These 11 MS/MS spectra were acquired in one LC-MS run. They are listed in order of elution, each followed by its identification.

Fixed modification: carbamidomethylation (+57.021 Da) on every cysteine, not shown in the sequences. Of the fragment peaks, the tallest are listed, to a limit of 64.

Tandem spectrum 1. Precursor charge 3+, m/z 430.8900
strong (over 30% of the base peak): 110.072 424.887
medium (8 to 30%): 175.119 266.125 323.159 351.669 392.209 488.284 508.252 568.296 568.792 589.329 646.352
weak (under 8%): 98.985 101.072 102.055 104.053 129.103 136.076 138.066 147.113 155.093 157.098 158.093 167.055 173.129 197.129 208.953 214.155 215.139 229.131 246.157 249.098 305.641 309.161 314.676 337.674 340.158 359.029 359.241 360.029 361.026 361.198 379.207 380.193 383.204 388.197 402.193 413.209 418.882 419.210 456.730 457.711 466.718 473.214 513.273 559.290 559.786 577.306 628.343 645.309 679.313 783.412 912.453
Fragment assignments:
imm(H): 110.072
p-H2O³⁺: 424.887
y6: 646.352
b5²⁺: 323.159
b4: 508.252
y7²⁺: 392.209
y10-NH3²⁺: 568.792
b6²⁺: 351.669
y5: 589.329
y1: 175.119
b2: 266.125
y4: 488.284
y10-H2O²⁺: 568.296
y3: 359.241
b7²⁺: 402.193
y10²⁺: 577.306
y9²⁺: 513.273
b2-NH3: 249.098
y6-H2O: 628.343
y7: 783.412
b3: 379.207
y6-H2O²⁺: 314.676
imm(E): 102.055
b8²⁺: 466.718
y2: 246.157
y8: 912.453
y1-NH3: 158.093
y8²⁺: 456.730
b8-H2O²⁺: 457.711
y7-H2O²⁺: 383.204
b5: 645.309
b3-H2O: 361.198
imm(Q): 101.072
int(IEH): 380.193
y2-NH3: 229.131
Peptide candidates:
1) HQIEHGTELAR | firm, 99%
Intensity explained: 78% | Bonds covered: 10 of 10

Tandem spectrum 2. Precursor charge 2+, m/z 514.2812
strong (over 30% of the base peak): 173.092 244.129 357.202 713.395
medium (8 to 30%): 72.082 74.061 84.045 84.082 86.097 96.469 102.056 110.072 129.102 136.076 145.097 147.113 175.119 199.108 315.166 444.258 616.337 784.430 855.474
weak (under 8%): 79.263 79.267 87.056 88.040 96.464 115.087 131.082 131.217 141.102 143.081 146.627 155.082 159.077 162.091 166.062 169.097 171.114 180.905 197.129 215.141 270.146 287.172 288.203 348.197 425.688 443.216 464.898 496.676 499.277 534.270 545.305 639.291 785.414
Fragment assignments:
y7: 713.395
b3: 244.129
b2: 173.092
y7²⁺: 357.202
a2: 145.097
b4: 315.166
y9: 855.474
y8: 784.430
y1: 175.119
a1: 74.061
y4: 444.258
int(TP): 199.108
y6: 616.337
y5: 545.305
int(AA): 143.081
y7-H2O²⁺: 348.197
a4: 287.172
int(AA-CO): 115.087
int(PAT): 270.146
int(AP-CO): 141.102
int(AP): 169.097
b2-H2O: 155.082
int(TP-CO): 171.114
Peptide candidates:
1) TAAAPATPATR | firm, 99%
Intensity explained: 65% | Bonds covered: 7 of 10

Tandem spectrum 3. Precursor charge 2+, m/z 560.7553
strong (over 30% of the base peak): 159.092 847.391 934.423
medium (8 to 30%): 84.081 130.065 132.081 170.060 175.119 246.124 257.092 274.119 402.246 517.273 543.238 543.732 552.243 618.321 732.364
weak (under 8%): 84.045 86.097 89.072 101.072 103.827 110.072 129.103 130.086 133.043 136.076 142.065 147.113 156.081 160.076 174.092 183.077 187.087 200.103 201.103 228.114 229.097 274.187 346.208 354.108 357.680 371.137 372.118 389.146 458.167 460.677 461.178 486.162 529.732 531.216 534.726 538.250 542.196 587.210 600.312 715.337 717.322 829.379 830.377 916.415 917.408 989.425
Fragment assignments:
imm(W): 159.092
y9: 934.423
y8: 847.391
y4: 402.246
y5: 517.273
y1: 175.119
y7: 732.364
b2: 274.119
y6: 618.321
p-NH3²⁺: 552.243
a2: 246.124
y2: 274.187
y9-H2O: 916.415
b4-NH3: 486.162
b3: 389.146
b5-NH3: 587.210
y7-H2O²⁺: 357.680
y7-NH3: 715.337
b3-H2O: 371.137
y8-H2O: 829.379
y6-H2O: 600.312
Peptide candidates:
1) WSDNTDGAVR | firm, 99%
Intensity explained: 58% | Bonds covered: 8 of 9

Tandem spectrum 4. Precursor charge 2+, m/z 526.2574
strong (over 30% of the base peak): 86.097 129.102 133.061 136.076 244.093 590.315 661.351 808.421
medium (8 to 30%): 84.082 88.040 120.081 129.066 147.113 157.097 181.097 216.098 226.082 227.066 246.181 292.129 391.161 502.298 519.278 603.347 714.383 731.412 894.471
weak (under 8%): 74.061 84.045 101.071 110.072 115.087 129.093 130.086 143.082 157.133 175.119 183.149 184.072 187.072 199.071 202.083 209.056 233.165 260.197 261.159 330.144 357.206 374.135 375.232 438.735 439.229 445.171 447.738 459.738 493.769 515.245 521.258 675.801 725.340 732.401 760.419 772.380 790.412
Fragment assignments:
b2: 244.093
y8: 808.421
y1-H2O: 129.102
y7: 661.351
y6: 590.315
b2-NH3: 227.066
y5: 519.278
y1: 147.113
imm(K-NH3): 84.082
imm(F): 120.081
a1: 88.040
b3: 391.161
b2-H2O: 226.082
int(AG): 129.066
a2: 216.098
y2: 246.181
y8-H2O: 790.412
imm(E-H2O): 84.045
b3-NH3: 374.135
int(AA): 143.082
imm(Q): 101.071
y1-NH3: 130.086
int(AA-CO): 115.087
y9-H2O²⁺: 459.738
b4-NH3: 445.171
Peptide candidates:
1) DQFAAGSEVK | firm, 99%
Intensity explained: 60% | Bonds covered: 6 of 9

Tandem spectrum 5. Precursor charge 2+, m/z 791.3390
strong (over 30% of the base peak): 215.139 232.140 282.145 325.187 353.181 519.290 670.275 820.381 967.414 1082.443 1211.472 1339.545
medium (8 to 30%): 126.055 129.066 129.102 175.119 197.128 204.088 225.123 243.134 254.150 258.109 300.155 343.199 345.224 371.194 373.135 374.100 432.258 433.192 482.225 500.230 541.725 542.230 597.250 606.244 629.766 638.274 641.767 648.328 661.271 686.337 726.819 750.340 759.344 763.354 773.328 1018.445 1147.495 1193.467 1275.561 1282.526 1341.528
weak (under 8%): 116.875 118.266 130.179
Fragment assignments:
y2: 232.140
a2: 215.139
y8: 820.381
y10: 1082.443
y11: 1211.472
y13: 1339.545
b4-H2O: 353.181
y5: 519.290
y13²⁺: 670.275
y9: 967.414
b3-H2O: 282.145
y4: 432.258
b2-H2O: 225.123
b2: 243.134
y13-H2O²⁺: 661.271
y6: 648.328
int(GA): 129.066
y3: 345.224
y10-CH4SO: 1018.445
y1: 175.119
y7: 763.354
y13-CH4SO²⁺: 638.274
b3: 300.155
int(GAE): 258.109
b6-H2O: 597.250
int(GAED): 373.135
y11-H2O: 1193.467
b4: 371.194
y11²⁺: 606.244
y14²⁺: 726.819
b5-H2O: 482.225
a4: 343.199
p-CH4SO²⁺: 759.344
y12²⁺: 641.767
y10²⁺: 541.725
y12: 1282.526
b5: 500.230
Peptide candidates:
1) EIGAEDM[+15.9949]GDESSIGR | firm, 99%
Intensity explained: 82% | Bonds covered: 14 of 14

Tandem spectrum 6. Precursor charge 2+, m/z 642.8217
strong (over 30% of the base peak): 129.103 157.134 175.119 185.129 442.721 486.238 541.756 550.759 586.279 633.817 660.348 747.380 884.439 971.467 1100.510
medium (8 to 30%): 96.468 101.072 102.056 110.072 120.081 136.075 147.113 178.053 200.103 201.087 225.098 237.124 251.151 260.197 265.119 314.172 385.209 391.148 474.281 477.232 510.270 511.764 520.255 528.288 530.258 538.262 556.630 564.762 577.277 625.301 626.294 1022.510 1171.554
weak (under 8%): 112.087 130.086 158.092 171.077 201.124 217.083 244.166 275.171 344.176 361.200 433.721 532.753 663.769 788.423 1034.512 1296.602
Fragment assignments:
y10²⁺: 586.279
y6: 747.380
b2: 185.129
y9²⁺: 550.759
y8²⁺: 486.238
y1: 175.119
y9-H2O²⁺: 541.756
a2: 157.134
p-H2O²⁺: 633.817
y5: 660.348
y7: 884.439
y7²⁺: 442.721
y8: 971.467
y9: 1100.510
imm(H): 110.072
b6: 625.301
a5: 510.270
y3: 474.281
b5: 538.262
y10-H2O²⁺: 577.277
y10: 1171.554
int(SH): 225.098
y8-H2O²⁺: 477.232
imm(E): 102.056
b3: 314.172
b5-H2O: 520.255
int(AE): 201.087
y2: 361.200
imm(R-NH3): 112.087
int(ES): 217.083
y2-NH3: 344.176
y1-NH3: 158.092
y7-H2O²⁺: 433.721
Peptide candidates:
1) IAESHSGELWR | firm, 99%
Intensity explained: 73% | Bonds covered: 9 of 10

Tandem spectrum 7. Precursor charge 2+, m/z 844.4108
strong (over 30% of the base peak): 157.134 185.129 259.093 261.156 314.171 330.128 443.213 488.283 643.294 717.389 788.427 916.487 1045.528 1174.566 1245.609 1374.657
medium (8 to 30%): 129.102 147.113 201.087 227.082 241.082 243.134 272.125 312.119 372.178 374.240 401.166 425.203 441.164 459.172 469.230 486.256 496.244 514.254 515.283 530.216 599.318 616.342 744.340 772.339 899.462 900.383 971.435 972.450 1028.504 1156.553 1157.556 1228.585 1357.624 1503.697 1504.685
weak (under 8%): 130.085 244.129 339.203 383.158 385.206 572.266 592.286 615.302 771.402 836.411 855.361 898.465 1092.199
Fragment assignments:
b2: 185.129
a2: 157.134
y7: 788.427
y11: 1245.609
y10: 1174.566
y9: 1045.528
y6: 717.389
y2: 261.156
y4: 488.283
y8: 916.487
b4: 443.213
int(EE): 259.093
b3: 314.171
y12: 1374.657
int(EEA): 330.128
b6: 643.294
b5: 514.254
y1-H2O: 129.102
y1: 147.113
b7: 772.339
y5: 616.342
y3: 374.240
b9: 971.435
int(EEA-H2O): 312.119
int(EA): 201.087
y9-NH3: 1028.504
y10-H2O 13C: 1157.556
y8-NH3: 899.462
a7: 744.340
int(EE-H2O): 241.082
y10-H2O: 1156.553
int(EEAE): 459.172
y12-NH3: 1357.624
a5: 486.256
int(LEE): 372.178
y13: 1503.697
b5-H2O: 496.244
y11-NH3: 1228.585
int(LE): 243.134
y5-NH3: 599.318
b4-H2O: 425.203
a6: 615.302
y1-NH3: 130.085
y7-NH3: 771.402
y2-NH3: 244.129
Peptide candidates:
1) ALEEAEEQATQNLNK | firm, 99%
Intensity explained: 89% | Bonds covered: 13 of 14

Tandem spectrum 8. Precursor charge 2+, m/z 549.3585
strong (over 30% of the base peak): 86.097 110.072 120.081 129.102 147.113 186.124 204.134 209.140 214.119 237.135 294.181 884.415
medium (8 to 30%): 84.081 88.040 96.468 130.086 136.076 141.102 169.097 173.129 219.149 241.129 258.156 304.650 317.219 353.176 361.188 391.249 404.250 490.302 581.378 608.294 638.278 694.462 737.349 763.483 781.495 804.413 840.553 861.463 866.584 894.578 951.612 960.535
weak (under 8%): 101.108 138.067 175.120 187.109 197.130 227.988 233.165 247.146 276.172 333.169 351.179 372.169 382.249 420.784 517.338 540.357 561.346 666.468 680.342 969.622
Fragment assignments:
y2-H2O: 186.124
y2: 204.134
imm(L/I): 86.097
y1: 147.113
y1-H2O: 129.102
imm(K-NH3): 84.081
y1-NH3: 130.086
b7: 781.495
b8: 894.578
b2-NH3: 241.129
b6: 694.462
y4: 404.250
y8: 840.553
y3: 317.219
b2: 258.156
a8: 866.584
b5: 581.378
b7²⁺: 391.249
b7-H2O: 763.483
b7-H2O²⁺: 382.249
y2-NH3: 187.109
imm(K): 101.108
y5: 517.338
y8²⁺: 420.784
a6: 666.468
Peptide candidates:
1) TRPLLISLGK | firm, 99%
Intensity explained: 50% | Bonds covered: 6 of 9

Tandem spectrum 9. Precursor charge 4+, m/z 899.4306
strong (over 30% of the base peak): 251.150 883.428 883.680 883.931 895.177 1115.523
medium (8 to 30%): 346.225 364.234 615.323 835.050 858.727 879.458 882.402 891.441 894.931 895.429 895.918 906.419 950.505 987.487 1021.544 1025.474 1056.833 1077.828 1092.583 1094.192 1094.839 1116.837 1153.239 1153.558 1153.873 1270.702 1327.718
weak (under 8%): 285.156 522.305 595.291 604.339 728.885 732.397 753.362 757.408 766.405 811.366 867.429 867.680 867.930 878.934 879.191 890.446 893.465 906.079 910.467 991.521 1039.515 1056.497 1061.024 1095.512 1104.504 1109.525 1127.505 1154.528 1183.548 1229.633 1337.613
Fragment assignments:
p-CH4SO⁴⁺ 13C: 883.680
p-CH4SO⁴⁺ 13C2: 883.931
b2: 251.150
y31³⁺: 1115.523
p-CH4SO⁴⁺: 883.428
p-NH3⁴⁺: 895.177
p-NH3⁴⁺ 13C: 895.429
y10: 1021.544
y11: 1092.583
y8: 879.458
y9: 950.505
y30³⁺: 1077.828
p-H2O⁴⁺: 894.931
y12²⁺: 615.323
b25³⁺ 13C: 906.419
b3-H2O: 346.225
b3: 364.234
b22³⁺: 835.050
b23³⁺: 858.727
y19²⁺: 987.487
y32³⁺: 1153.239
b24³⁺: 882.402
y7: 732.397
y14²⁺: 728.885
y6: 604.339
b21²⁺: 1183.548
y12: 1229.633
b14²⁺: 811.366
b5: 522.305
b12: 1337.613
b25³⁺: 906.079
b8: 893.465
y21³⁺: 753.362
y20²⁺: 1061.024
Peptide candidates:
1) HLLSALEEAEEDHM[+15.9949]GVVM[+15.9949]DNLHAAAFQGTSLAR | firm, 99%
Intensity explained: 73% | Bonds covered: 16 of 32

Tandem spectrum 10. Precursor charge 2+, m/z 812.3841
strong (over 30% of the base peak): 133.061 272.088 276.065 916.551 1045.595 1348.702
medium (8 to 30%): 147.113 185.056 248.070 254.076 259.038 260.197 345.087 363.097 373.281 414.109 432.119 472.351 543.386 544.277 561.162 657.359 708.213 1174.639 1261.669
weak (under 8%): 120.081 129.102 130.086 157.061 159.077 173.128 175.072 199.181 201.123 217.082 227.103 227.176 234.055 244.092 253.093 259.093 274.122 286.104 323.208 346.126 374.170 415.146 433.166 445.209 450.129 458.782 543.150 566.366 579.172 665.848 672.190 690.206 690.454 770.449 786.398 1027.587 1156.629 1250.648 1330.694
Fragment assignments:
y8: 916.551
b2: 276.065
y12: 1348.702
y9: 1045.595
a2: 248.070
y11: 1261.669
y3: 373.281
y10: 1174.639
b4-H2O: 432.119
b3: 363.097
y1: 147.113
int(PEFAVL): 657.359
b3-H2O: 345.087
b5-H2O: 561.162
y4: 472.351
y2: 260.197
y5: 543.386
int(PEFAV): 544.277
b6: 708.213
b5: 579.172
y6: 690.454
int(SEE): 346.126
y9-H2O: 1027.587
y1-NH3: 130.086
imm(F): 120.081
int(SS-H2O): 157.061
y1-H2O: 129.102
int(PEFA): 445.209
int(LL): 227.176
int(EE): 259.093
b6-H2O: 690.206
int(PEF): 374.170
int(EP): 227.103
y8²⁺: 458.782
int(SS): 175.072
y12-H2O: 1330.694
int(SE): 217.082
b4: 450.129
int(LL-CO): 199.181
y12-H2O²⁺: 665.848
y10-H2O: 1156.629
Peptide candidates:
1) DCSSEEPEFAVLLK | firm, 99%
Intensity explained: 71% | Bonds covered: 11 of 13

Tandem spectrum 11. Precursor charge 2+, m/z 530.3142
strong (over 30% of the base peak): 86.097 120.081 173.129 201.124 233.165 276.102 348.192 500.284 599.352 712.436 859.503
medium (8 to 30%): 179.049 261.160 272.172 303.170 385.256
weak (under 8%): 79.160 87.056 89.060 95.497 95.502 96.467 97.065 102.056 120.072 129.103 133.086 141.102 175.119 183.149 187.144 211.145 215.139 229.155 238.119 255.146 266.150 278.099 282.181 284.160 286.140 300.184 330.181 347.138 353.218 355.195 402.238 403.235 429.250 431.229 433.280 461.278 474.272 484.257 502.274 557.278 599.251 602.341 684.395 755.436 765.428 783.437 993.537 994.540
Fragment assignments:
a2: 173.129
imm(F): 120.081
y5: 599.352
b2: 201.124
y7: 859.503
y6: 712.436
y4: 500.284
b3: 348.192
imm(L/I): 86.097
int(LF-CO): 233.165
y3: 385.256
int(LF): 261.160
y2: 272.172
y2-NH3: 255.146
int(LP-CO): 183.149
b4: 461.278
int(LP): 211.145
y1: 175.119
b3-H2O: 330.181
a4: 433.280
Peptide candidates:
1) SLFLVDLPR | firm, 99%
Intensity explained: 73% | Bonds covered: 7 of 8

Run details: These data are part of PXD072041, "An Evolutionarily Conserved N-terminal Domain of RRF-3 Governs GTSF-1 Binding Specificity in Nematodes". The study's record names Caenorhabditis briggsae and Pristionchus pacificus. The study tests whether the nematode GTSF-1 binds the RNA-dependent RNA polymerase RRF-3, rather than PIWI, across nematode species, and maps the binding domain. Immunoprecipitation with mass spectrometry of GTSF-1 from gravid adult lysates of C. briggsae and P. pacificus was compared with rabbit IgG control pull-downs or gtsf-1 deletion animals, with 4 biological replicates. The sample: material: whole animals (gravid adults); genotype: wild type; treatment: IgG control (rabbit IgG); time: adult; extract: immunoprecipitation. Enzyme used for proteolysis: trypsin. Which instrument and fragmentation? Q Exactive Plus and HCD.